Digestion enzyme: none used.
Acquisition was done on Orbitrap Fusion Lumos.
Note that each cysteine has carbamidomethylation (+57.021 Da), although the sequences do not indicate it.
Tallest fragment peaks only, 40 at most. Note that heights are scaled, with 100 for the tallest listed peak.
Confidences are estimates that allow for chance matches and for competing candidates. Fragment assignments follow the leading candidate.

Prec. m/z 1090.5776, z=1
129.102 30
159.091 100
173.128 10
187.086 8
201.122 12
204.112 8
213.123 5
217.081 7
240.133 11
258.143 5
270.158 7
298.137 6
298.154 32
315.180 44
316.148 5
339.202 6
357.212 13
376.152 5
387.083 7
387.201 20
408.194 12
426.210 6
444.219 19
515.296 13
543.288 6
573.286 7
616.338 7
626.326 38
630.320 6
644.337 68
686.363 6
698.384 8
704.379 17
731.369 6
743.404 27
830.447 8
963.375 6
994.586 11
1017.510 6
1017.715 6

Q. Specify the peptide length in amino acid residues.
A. A total of 9 residues.

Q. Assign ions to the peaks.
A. 159.091 -> immonium W, 173.128 -> a(2), 201.122 -> b(2), 217.081 -> int. SE, 240.133 -> int. KE-H2O, 258.143 -> int. KE, 298.137 -> int. EVS-H2O, 315.180 -> int. WK, 316.148 -> int. EVS, 339.202 -> int. KEV-H2O, 357.212 -> int. KEV, 387.201 -> b(3), 426.210 -> int. WKE-H2O, 444.219 -> int. WKE, 515.296 -> b(4), 543.288 -> int. WKEV, 616.338 -> a(5), 626.326 -> b(5)-H2O, 644.337 -> b(5), 686.363 -> y(6)-H2O, 704.379 -> y(6), 743.404 -> b(6)

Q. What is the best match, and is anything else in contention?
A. SLWKEVSEL
Estimated probability: 0.99
Alternatives: none close

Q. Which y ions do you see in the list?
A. y6.

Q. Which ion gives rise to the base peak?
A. m/z 159.091 is due to immonium W, that is, the immonium ion of tryptophan.